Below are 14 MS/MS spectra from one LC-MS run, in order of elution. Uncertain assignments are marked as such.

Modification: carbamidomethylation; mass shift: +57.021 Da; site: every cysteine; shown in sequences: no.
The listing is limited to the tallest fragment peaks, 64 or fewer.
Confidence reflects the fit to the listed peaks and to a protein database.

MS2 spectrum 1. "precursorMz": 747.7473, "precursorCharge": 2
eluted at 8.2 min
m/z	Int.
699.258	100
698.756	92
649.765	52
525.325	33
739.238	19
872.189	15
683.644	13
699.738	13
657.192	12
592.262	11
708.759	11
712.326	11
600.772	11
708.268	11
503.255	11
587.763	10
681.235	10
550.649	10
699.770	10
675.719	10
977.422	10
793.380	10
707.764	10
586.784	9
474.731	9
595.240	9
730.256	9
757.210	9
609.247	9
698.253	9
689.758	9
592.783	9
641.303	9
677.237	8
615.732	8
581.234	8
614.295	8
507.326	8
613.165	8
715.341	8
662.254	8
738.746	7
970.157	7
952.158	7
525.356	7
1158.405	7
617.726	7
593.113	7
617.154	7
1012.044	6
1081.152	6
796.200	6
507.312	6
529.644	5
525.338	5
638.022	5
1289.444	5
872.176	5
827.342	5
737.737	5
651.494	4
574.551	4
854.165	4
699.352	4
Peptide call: no confident match
Measured neutral mass: 1493.480 Da

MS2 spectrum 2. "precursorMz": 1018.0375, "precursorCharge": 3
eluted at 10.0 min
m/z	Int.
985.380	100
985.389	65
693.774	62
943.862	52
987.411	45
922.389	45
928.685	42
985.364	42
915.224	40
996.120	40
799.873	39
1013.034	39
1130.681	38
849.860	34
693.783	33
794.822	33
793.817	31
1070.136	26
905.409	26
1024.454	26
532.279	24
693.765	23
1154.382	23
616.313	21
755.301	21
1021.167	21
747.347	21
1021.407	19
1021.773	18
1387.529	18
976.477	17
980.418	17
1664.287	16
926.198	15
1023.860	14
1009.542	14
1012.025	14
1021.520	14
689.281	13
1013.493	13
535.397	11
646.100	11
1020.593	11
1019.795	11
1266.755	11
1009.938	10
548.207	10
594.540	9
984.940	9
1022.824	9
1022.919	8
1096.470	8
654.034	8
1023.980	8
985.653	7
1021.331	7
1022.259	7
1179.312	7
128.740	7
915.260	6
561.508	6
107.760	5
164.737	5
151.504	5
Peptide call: unknown
Measured neutral mass: 3051.091 Da

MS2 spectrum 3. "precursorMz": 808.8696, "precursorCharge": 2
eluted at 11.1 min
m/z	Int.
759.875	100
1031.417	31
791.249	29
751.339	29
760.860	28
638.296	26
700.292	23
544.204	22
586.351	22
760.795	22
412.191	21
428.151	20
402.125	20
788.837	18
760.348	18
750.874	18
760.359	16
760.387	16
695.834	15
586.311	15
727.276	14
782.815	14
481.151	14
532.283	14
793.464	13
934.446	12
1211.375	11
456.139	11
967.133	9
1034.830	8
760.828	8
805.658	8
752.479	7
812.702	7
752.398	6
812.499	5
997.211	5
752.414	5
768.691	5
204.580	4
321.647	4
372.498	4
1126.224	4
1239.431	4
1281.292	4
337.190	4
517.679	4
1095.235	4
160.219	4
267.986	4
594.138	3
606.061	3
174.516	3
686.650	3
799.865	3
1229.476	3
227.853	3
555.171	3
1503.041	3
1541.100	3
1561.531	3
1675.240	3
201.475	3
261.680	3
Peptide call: KVQTESSTGS[Phospho]VGSNR (confidence 0.50); alternatively KVQTESST[Phospho]GSVGSNR (confidence 0.15); alternatively KVQTESS[Phospho]TGSVGSNR (confidence 0.10); alternatively KVQTES[Phospho]STGSVGSNR (confidence 0.05)
Organism: Homo sapiens
Measured neutral mass: 1615.725 Da
Marked peaks (best match): 532.283 = y5; 586.311 = b5; 695.834 = y14-H3PO4(2+); 759.875 = precursor-H3PO4(2+); 760.387 = b7; 799.865 = precursor-H2O(2+); 1031.417 = y10

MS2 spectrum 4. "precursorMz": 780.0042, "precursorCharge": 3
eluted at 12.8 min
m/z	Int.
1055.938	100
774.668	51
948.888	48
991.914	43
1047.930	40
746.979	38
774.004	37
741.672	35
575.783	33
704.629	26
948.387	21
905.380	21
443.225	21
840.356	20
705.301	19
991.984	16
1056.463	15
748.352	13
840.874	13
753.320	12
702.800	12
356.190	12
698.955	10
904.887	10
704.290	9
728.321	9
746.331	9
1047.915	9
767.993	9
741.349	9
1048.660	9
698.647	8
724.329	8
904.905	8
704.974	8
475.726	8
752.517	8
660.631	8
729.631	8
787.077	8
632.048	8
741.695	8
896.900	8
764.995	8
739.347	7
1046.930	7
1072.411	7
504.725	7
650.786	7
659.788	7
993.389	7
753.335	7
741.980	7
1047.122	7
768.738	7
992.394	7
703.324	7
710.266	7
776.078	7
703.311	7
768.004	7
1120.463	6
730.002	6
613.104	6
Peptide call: VQQSSESSTSS[Phospho]PSQHEATPGAR (confidence 0.50); alternatively VQQSSESSTS[Phospho]SPSQHEATPGAR (confidence 0.25); alternatively VQQSSESSTSSPSQHEAT[Phospho]PGAR (confidence 0.10)
Measured neutral mass: 2336.991 Da
Marked peaks (best match): 356.190 = b3; 443.225 = b4; 575.783 = y11(2+); 702.800 = y13(2+); 704.290 = y20(3+); 728.321 = b7-H2O; 746.331 = b7; 746.979 = y21(3+); 753.320 = y14(2+); 774.004 = precursor-H2O(3+); 840.356 = y16(2+); 904.887 = y17(2+); 905.380 = y17(2+) M+1; 948.387 = y18(2+); 991.914 = y19(2+); 1046.930 = b20(2+); 1055.938 = y20(2+)

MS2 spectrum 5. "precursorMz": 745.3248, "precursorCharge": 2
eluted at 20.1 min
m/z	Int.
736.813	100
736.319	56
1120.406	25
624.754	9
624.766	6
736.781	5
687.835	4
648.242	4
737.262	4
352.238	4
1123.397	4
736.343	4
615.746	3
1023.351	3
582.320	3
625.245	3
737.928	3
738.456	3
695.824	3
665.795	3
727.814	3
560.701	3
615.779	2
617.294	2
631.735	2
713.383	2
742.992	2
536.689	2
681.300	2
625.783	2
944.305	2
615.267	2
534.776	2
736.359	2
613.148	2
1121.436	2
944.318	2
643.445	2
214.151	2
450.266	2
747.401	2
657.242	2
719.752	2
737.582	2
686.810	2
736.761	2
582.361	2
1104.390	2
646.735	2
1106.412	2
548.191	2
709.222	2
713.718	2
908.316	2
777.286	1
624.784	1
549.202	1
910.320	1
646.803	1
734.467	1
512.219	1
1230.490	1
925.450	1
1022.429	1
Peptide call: QIKPDMETY[Phospho]ER (confidence 0.95)
Chemical formula: C60H97N16O24PS
Error: +2.0 ppm
Organism: Homo sapiens
Measured neutral mass: 1488.635 Da
Order not shown by the fragments: T8-R11
Marked peaks: 352.238 = b3-H2O; 450.266 = b4-NH3; 560.701 = y8(2+); 582.320 = b5; 615.746 = y9-H2O(2+); 624.754 = y9(2+); 648.242 = y4; 681.300 = y10(2+); 736.319 = precursor-H2O(2+); 736.813 = precursor-NH3(2+); 777.286 = y5; 908.316 = y6; 925.450 = b8-H2O; 1023.351 = y7; 1120.406 = y8; 1230.490 = y9-H2O

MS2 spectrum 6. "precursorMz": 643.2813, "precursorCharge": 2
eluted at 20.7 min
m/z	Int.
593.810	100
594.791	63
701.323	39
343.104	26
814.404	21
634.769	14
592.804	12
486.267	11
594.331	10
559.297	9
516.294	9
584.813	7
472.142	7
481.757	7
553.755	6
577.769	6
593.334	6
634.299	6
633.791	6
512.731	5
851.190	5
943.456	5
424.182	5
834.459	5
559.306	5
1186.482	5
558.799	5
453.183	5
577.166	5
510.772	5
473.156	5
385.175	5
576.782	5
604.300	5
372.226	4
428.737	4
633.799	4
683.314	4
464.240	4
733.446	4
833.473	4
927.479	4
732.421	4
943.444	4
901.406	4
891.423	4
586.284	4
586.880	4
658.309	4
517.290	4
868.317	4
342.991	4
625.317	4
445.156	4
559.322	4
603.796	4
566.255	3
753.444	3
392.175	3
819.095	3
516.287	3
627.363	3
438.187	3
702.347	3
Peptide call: VY[Phospho]ELGNEPER (confidence 0.90)
Chemical formula: C52H81N14O22P
Error: +7.2 ppm
Organism: Homo sapiens
Measured neutral mass: 1284.548 Da
Order not shown by the fragments: G5-R10
Marked peaks: 343.104 = b2; 472.142 = b3; 634.769 = precursor-NH3(2+); 683.314 = y6-H2O; 701.323 = y6; 814.404 = y7; 868.317 = b7-NH3; 943.444 = y8; 1186.482 = y9

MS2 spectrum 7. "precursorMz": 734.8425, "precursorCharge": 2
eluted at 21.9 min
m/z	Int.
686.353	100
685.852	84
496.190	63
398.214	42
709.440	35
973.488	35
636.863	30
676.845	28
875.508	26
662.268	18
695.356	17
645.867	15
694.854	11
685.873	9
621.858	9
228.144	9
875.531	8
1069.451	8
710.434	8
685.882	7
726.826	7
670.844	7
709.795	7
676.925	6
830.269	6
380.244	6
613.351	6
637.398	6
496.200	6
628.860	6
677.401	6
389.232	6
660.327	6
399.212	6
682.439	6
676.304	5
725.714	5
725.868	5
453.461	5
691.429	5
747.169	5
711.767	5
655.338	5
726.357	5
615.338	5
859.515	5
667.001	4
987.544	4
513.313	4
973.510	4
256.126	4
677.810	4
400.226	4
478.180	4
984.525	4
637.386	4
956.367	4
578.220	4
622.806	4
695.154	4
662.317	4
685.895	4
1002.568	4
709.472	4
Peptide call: ARST[Phospho]PS[Phospho]PVLQPR (confidence 0.80); alternatively ARS[Phospho]TPS[Phospho]PVLQPR (confidence 0.10)
Organism: Homo sapiens
Measured neutral mass: 1467.670 Da
Marked peaks (best match): 228.144 = b2; 398.214 = b4-H3PO4; 400.226 = y3; 478.180 = b4-H2O; 496.190 = b4; 513.313 = y4; 662.268 = b6-H3PO4; 685.852 = precursor-H3PO4(2+); 709.440 = y6; 875.508 = y8-H3PO4; 956.367 = b8; 973.488 = y8; 1069.451 = b9

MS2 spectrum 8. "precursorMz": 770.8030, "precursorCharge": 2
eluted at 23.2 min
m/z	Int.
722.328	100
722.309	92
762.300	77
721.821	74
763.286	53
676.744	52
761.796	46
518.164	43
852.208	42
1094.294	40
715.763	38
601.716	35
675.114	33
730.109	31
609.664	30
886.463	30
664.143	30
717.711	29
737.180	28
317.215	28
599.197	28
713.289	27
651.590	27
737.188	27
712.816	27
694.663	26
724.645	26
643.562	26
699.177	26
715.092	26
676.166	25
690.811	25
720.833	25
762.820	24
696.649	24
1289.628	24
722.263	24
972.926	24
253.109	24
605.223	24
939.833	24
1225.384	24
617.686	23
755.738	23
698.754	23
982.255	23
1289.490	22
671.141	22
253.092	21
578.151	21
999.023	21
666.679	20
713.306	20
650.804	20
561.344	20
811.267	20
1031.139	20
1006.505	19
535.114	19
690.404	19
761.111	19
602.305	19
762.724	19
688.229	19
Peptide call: DHS[Phospho]DSDDQMLVAK (confidence 0.95)
Chemical formula: C58H94N17O28PS
Error: +0.1 ppm
Organism: Homo sapiens
Measured neutral mass: 1539.591 Da
Order not shown by the fragments: S3-D4, S5-D6, M9-L10, V11-K13
Marked peaks: 253.092 = b2; 317.215 = y3; 535.114 = b4; 561.344 = y5; 713.289 = y12(2+); 721.821 = precursor-H3PO4(2+); 722.328 = precursor-H3PO4(2+) M+1; 737.180 = b6; 761.796 = precursor-H2O(2+); 762.300 = precursor-NH3(2+); 852.208 = b7; 1006.505 = y9; 1094.294 = b9-NH3

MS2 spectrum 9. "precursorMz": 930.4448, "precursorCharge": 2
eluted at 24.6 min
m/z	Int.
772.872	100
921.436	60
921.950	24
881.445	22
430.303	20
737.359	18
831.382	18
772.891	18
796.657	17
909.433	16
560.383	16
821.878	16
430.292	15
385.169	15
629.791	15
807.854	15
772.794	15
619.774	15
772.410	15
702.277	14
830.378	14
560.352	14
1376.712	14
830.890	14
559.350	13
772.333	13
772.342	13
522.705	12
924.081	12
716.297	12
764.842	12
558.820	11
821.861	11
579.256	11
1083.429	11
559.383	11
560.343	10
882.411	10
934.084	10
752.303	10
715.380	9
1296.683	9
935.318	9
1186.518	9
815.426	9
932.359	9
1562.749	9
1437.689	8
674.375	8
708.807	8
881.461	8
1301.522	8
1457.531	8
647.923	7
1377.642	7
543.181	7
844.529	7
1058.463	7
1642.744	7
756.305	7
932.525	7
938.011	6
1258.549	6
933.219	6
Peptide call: VTDAPTY[Phospho]TTRDELVAK (confidence 0.85)
Chemical formula: C77H127N20O31P
Error: +2.0 ppm
Organism: Homo sapiens
Measured neutral mass: 1858.875 Da
Order not shown by the fragments: V1-T2, P5-R10, A15-K16
Marked peaks: 430.303 = y4; 559.350 = y5; 629.791 = y10-NH3(2+); 674.375 = y6; 737.359 = y12(2+); 772.333 = b13(2+); 772.872 = y13(2+); 821.878 = b14(2+); 830.378 = y14(2+); 881.461 = precursor-H3PO4(2+); 921.436 = precursor-H2O(2+); 1186.518 = b10; 1258.549 = y10-NH3; 1301.522 = b11; 1642.744 = b14

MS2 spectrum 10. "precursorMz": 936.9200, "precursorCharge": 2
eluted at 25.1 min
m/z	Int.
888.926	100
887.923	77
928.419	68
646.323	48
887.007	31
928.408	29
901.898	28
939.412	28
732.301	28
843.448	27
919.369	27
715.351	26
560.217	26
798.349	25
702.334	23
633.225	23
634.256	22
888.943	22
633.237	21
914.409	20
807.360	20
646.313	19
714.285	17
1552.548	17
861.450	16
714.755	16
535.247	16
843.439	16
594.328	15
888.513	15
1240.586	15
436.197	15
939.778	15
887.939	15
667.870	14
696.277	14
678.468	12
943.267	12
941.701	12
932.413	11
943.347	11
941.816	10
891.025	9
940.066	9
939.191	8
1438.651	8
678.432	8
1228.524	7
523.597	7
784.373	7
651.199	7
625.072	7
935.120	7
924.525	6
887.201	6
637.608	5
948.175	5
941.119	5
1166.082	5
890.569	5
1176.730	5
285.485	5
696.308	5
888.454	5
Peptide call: ATSEEDVSIKS[Phospho]PICEK (confidence 0.85); alternatively ATSEEDVS[Phospho]IKSPICEK (confidence 0.05)
Chemical formula: C74H126N19O33PS
Error: +1.6 ppm
Organism: Homo sapiens
Measured neutral mass: 1871.825 Da
Order not shown by the fragments: A1-S3, E4-D6, S8-I9, K10-S11, P12-K16
Marked peaks (best match): 633.237 = b6; 646.323 = y5; 714.285 = b7-H2O; 715.351 = y6-H3PO4; 732.301 = b7; 798.349 = y13-H2O(2+); 807.360 = y13(2+); 843.439 = y7-H3PO4; 887.923 = precursor-H3PO4(2+); 914.409 = b9-H2O; 928.408 = precursor-NH3(2+); 932.413 = b9; 1240.586 = y10

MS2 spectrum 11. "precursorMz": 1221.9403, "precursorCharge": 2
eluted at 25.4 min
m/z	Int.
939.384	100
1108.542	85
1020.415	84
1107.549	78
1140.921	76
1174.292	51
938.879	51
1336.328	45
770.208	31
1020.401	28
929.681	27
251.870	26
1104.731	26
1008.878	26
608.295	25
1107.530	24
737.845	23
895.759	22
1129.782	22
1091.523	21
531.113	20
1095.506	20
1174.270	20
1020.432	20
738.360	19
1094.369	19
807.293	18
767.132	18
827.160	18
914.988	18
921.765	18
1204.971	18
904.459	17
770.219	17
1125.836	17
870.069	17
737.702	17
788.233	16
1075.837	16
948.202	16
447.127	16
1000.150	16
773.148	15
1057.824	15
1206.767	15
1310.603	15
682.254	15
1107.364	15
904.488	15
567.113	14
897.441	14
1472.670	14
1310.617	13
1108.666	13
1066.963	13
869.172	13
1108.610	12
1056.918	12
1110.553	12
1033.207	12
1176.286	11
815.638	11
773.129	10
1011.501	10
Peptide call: none found
Measured neutral mass: 2441.866 Da

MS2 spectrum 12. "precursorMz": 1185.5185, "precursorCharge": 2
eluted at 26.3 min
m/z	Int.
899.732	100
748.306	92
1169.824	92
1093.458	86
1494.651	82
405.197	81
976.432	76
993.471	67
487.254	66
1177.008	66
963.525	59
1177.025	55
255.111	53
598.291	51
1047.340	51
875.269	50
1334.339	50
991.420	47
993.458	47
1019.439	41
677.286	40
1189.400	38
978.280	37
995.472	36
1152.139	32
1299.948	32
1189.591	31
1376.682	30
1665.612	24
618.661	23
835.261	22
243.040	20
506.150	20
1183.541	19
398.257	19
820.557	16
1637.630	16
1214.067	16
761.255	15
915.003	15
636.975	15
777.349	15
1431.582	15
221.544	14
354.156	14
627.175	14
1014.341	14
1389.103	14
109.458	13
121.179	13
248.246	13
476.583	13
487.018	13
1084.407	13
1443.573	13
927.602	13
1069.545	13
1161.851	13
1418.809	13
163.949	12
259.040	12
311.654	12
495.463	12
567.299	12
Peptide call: no reliable match
Measured neutral mass: 2369.022 Da

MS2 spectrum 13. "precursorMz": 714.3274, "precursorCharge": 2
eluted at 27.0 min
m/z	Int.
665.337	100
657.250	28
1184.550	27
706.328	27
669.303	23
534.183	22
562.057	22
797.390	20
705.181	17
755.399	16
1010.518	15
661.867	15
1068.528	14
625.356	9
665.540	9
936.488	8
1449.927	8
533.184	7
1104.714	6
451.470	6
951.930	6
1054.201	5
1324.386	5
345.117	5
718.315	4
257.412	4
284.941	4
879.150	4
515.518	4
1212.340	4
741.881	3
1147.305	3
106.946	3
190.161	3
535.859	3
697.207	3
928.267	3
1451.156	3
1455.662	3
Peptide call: no peptide assigned
Measured neutral mass: 1426.640 Da

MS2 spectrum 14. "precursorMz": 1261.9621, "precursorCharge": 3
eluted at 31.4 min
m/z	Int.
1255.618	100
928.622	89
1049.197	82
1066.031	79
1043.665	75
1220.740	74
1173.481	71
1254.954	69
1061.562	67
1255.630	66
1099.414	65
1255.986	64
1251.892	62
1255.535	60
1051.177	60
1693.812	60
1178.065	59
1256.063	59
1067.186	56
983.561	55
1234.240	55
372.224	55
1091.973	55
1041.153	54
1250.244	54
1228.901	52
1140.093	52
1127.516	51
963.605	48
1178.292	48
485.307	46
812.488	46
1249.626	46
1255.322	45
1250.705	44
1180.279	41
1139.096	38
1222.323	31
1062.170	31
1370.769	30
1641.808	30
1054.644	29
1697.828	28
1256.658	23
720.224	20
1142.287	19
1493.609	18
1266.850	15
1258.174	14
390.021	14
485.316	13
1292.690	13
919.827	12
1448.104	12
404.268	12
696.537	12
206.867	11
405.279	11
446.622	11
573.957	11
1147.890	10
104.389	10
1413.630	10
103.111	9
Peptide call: no peptide assigned
Measured neutral mass: 3782.864 Da

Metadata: The sample originates from Homo sapiens. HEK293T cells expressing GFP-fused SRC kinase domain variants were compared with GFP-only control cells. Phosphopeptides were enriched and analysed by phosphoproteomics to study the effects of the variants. The sample: strain: HEK293T; material: cell lysate; extract: TiO2 phosphopeptide enrichment. Digestion was done with trypsin.